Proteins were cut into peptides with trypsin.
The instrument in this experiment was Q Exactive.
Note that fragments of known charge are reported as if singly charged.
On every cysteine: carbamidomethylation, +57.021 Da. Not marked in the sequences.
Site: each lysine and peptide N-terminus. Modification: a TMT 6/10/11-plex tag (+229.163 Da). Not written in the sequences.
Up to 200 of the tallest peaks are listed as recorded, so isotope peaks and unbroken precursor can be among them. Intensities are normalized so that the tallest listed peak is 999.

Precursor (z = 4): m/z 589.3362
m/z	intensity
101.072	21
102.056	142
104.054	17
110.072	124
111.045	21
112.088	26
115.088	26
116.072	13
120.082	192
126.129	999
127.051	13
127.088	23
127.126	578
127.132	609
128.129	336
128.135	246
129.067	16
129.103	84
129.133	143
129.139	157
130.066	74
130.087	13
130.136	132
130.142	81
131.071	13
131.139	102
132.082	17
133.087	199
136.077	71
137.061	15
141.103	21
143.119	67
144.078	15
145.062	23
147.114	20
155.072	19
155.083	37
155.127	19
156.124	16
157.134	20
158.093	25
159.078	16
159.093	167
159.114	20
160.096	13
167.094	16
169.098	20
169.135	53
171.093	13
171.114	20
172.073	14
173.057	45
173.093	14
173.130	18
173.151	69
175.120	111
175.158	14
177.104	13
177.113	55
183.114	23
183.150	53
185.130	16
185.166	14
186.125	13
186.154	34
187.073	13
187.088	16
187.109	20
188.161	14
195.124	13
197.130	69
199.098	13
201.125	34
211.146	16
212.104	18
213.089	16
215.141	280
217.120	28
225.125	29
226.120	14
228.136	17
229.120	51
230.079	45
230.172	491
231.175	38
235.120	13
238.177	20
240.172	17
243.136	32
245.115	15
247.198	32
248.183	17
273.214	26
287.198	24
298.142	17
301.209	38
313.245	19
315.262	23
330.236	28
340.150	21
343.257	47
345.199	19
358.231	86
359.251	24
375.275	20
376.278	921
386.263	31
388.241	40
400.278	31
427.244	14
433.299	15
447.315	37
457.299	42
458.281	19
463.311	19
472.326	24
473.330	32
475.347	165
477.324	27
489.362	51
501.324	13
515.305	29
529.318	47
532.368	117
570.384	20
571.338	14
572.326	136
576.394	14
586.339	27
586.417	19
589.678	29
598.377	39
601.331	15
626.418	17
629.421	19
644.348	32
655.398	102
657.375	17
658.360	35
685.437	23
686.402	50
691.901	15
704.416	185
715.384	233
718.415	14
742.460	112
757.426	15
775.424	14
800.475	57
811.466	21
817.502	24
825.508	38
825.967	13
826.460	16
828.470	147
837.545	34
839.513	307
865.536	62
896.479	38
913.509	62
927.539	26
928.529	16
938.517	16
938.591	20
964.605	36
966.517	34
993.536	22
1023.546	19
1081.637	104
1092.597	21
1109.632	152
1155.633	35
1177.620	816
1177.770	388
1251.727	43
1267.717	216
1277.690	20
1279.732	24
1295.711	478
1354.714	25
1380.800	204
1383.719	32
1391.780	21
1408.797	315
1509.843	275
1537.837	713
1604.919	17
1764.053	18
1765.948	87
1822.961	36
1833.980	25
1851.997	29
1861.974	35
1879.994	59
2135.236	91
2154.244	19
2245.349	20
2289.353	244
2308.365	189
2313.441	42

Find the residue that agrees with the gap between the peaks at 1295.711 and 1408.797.
Taking the difference yields 113.086, in agreement with leucine or isoleucine (L/I), residue mass 113.084.

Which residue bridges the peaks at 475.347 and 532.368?
A gap of 57.021 fits glycine (G), residue mass 57.021.

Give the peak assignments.
immonium Q 101.072, immonium E 102.056, immonium R-NH3 112.088, tag reporter 126.129, tag reporter 127.126, tag reporter 127.132, tag reporter 128.129, tag reporter 128.135, tag reporter 129.133, tag reporter 129.139, tag reporter 130.136, tag reporter 130.142, tag reporter 131.139, immonium W 159.093, immonium W+i 160.096, int(DGG) 230.079, intact tag 230.172, intact tag+i 231.175, y(2)²⁺ 238.177, a(1) 330.236, b(1) 358.231, y(1)-NH3 359.251, y(1) 376.278, b(2) 457.299, y(2) 475.347, y(3) 532.368, b(3) 572.326, y(5)-H2O 686.402, y(5) 704.416, y(6)-NH3 800.475, y(6) 817.502, b(13)²⁺ 825.967, b(7)-NH3 896.479, b(7) 913.509, y(7)-H2O 928.529, b(8)-NH3 993.536, a(9) 1081.637, b(9)-NH3 1092.597, b(9) 1109.632, a(10) 1267.717, b(10)-H2O 1277.690, b(10) 1295.711, a(11) 1380.800, b(11)-NH3 1391.780, b(11) 1408.797, a(12) 1509.843, b(12) 1537.837, b(14) 1765.948, b(15) 1822.961, a(16) 1851.997, b(16)-H2O 1861.974, b(16) 1879.994

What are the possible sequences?
- QVDAGGRPVWLEIDGGVK | 99%

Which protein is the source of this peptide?
Ribulose-phosphate 3-epimerase 1 (rpe1, P40117), residues 179 to 196.

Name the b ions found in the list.
b1, b2, b3, b7, b9, b10, b11, b12, b13, b14, b15 and b16.

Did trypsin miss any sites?
It has none.